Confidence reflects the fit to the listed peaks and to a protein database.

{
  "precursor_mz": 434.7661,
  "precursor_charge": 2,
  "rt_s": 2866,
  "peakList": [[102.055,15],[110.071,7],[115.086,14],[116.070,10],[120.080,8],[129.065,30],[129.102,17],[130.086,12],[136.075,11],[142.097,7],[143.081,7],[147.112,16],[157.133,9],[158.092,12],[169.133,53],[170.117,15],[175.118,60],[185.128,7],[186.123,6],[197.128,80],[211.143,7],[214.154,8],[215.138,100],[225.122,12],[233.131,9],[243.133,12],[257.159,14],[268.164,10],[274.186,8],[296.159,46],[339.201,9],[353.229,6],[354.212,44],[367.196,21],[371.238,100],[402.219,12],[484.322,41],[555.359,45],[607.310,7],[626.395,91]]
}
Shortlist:
1. EIAALPVR | high, 99%
Mods: none | Error: -0.2 ppm | Intensity explained: 81% | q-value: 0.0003 | Order not fixed by the main ion series: E1-I2
Assignments: 102.055 a1 | 115.086 AA-CO internal | 143.081 AA internal | 157.133 IA-CO internal | 158.092 y1-NH3 | 169.133 PV-CO internal | 175.118 y1 | 185.128 IA internal | 197.128 PV internal | 211.143 LP internal | 215.138 a2 | 225.122 b2-H2O | 243.133 b2 | 257.159 y2-NH3 | 274.186 y2 | 296.159 b3-H2O | 353.229 y3-H2O | 354.212 y3-NH3 | 367.196 b4-H2O | 371.238 y3 | 484.322 y4 | 555.359 y5 | 626.395 y6

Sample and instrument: The origin of the sample is Brugia malayi. Proteolysis was carried out with trypsin. Tandem mass spectra were obtained on Q Exactive by means of HCD fragmentation.